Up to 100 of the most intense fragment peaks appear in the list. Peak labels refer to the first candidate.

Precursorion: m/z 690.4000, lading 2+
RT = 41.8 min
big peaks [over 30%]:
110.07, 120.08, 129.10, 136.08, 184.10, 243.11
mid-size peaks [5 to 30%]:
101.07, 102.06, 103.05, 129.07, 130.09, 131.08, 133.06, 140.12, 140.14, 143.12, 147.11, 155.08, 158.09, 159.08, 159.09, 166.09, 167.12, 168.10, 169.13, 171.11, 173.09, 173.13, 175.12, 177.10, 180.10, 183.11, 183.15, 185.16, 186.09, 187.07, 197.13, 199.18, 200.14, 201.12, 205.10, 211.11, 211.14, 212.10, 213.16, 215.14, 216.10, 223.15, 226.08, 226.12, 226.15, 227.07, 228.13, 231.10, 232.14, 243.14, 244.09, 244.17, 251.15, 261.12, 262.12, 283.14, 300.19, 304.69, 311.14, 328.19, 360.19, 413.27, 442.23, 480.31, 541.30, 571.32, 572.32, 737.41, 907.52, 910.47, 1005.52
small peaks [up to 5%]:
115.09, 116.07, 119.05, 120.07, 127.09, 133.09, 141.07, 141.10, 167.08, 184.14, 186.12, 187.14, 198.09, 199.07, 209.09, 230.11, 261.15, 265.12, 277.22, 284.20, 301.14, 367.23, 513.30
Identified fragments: y1 +N = 133.06 | y2 +Q = 261.12 | y3 +V = 360.19 | b2 +K[Succinyl]V = 328.19 | b3 +N = 442.23 | b4 +V = 541.30 | b6 +PV = 737.41 | b8 +LG = 907.52 | y2-H2O = 243.11 | y2-NH3 = 244.09 | a1 = 201.12 | a2 = 300.19 | immonium Q = 101.07
Best match: K[Succinyl]VNVPVLGLVQN, 40%

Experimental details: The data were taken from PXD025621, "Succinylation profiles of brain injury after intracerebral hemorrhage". The sample is from Mus musculus. The sample: strain: C57BL/6; material: brain tissue; treatment: sham (saline injection); time: 3 days after surgery; extract: succinyllysine-enriched peptides. Protein digestion was performed with trypsin. The peptide ions were fragmented by HCD; the mass spectrometer was Q Exactive HF.